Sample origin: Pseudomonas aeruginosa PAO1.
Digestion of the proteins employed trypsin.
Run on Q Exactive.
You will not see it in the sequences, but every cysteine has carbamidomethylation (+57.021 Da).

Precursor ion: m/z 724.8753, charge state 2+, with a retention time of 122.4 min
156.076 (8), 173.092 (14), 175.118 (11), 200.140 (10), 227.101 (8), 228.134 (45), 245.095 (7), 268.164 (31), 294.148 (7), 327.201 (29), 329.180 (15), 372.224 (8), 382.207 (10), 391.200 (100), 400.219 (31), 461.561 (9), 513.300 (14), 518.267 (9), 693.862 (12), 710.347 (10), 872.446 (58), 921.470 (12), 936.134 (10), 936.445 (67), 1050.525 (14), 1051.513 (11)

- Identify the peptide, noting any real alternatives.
  ATLNLPETAFPM[+15.9949]K
Reliability: confident, 99%
Next best: n/a

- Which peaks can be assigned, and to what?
  173.092 [b2] | 200.140 [int. LN-CO] | 227.101 [int. PE] | 228.134 [int. LN] | 245.095 [int. PM[+15.9949]] | 268.164 [b3-H2O] | 294.148 [y2] | 327.201 [y3-CH4SO] | 329.180 [int. TLN] | 372.224 [a4] | 382.207 [b4-H2O] | 391.200 [y3] | 400.219 [b4] | 513.300 [b5] | 710.347 [y6] | 872.446 [y8-CH4SO] | 936.445 [y8]

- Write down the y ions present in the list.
  y2, y3, y6 and y8.

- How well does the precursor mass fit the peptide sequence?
  The m/z should be 724.8763 in theory, so the error is -1.4 ppm.

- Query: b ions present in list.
  b2, b4 and b5.